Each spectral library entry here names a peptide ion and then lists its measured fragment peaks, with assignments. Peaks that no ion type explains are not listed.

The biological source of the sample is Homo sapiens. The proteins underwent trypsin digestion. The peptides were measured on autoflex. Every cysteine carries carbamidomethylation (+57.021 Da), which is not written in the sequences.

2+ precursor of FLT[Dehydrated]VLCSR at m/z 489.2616
(261.16, 6) "b2"
(405.15, 9) "y3-NH3"
(415.73, 12) "y7 2+"
(422.18, 31) "y3"
(480.76, 2) "p-NH3 2+"
(517.25, 3) "y4-H2O"
(518.23, 3) "y4-NH3"
(535.26, 100) "y4"
(556.34, 3) "b5"
(634.33, 38) "y5"
(716.38, 2) "b6"
(717.36, 23) "y6"
(830.45, 59) "y7"
Certainty: 0.90